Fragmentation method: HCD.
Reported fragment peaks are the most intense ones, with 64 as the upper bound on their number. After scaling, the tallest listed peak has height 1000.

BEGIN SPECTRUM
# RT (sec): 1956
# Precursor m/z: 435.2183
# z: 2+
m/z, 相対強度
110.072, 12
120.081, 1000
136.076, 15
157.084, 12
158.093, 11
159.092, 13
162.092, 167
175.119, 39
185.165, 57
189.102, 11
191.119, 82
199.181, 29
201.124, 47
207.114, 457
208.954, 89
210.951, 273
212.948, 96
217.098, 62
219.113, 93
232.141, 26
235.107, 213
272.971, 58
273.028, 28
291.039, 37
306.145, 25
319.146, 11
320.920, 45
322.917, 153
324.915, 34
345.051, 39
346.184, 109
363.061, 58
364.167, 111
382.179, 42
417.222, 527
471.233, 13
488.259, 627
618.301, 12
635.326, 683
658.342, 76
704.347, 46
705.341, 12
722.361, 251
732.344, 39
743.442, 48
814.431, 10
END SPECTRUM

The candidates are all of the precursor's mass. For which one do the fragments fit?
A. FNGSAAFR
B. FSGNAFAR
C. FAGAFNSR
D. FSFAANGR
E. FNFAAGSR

Option D: FSFAANGR. Counting the matched b and y ions gives 3 for A, 4 for B, 3 for C, 9 for D and 2 for E.

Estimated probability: 0.99
Peak annotations: 175.12 [y1], 232.14 [y2], 346.18 [y3], 417.22 [y4], 488.26 [y5], 635.33 [y6], 722.36 [y7], 235.11 [b2], 382.18 [b3], 158.09 [y1-NH3], 471.23 [y5-NH3], 618.30 [y6-NH3], 704.35 [y7-H2O], 217.10 [b2-H2O], 364.17 [b3-H2O], 207.11 [a2], 191.12 [int FA-CO], 219.11 [int FA], 306.15 [int SFA], 120.08 [immonium F]